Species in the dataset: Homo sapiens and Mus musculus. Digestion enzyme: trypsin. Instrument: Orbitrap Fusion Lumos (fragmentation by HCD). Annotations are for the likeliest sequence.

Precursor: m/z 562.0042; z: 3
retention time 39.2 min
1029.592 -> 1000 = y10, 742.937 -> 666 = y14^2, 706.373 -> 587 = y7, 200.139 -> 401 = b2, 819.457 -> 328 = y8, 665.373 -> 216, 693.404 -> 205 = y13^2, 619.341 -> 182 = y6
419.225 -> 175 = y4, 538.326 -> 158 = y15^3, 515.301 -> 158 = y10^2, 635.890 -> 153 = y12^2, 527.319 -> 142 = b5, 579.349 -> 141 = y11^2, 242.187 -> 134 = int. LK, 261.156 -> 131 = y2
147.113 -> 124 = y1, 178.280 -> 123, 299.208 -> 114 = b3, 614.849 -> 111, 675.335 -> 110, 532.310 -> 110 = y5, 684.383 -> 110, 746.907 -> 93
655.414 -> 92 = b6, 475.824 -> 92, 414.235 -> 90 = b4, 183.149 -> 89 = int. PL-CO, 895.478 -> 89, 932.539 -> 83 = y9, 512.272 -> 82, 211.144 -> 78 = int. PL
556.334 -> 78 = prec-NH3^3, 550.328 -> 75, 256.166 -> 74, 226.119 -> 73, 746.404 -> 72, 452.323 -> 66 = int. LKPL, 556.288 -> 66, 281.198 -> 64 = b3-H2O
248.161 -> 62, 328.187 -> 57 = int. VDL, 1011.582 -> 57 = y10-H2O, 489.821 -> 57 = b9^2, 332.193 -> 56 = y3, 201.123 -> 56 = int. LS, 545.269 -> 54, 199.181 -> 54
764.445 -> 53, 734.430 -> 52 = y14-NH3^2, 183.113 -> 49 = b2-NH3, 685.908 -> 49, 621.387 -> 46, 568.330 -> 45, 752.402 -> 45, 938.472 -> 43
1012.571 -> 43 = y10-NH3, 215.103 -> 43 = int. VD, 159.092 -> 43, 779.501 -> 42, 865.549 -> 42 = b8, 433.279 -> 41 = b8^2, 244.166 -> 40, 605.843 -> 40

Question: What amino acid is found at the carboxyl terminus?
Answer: Lysine, symbol K.

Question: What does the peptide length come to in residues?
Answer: Residues: 16.

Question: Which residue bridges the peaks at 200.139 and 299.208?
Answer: Between the peaks lies a gap of 99.069, matching valine (V), for which the residue mass is 99.068.

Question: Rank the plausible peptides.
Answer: AKVDLKPLLSSLSANK (firm, 99%)